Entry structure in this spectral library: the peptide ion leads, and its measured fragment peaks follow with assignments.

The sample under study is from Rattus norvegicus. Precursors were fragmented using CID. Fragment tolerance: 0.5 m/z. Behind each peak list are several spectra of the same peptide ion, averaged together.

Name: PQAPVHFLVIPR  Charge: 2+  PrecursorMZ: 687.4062
226.20 13 [b2],
272.30 16 [y2],
297.10 23 [b3],
385.30 21 [y3],
441.50 9 [y7²⁺],
484.30 12 [y4],
539.50 14 [y9²⁺],
575.10 73 [y10²⁺],
585.60 15,
597.40 22 [y5],
630.20 36 [b6],
631.10 10 [b6 13C],
643.80 9,
644.60 10,
651.80 10,
659.60 7,
660.30 26,
668.50 14,
670.10 56,
672.80 8,
673.60 7,
677.20 9,
678.10 11,
679.10 8,
744.40 27 [y6],
745.60 9 [y6 13C],
777.50 11 [b7],
842.20 6,
881.60 25 [y7],
882.50 11 [y7 13C],
890.40 7 [b8],
895.40 9,
989.50 23 [b9],
990.50 10 [b9 13C],
1077.60 100 [y9],
1078.60 53 [y9 13C],
1102.60 27 [b10],
1103.60 14 [b10 13C],
1148.60 39 [y10],
1149.70 20 [y10 13C]
Match probability: 0.99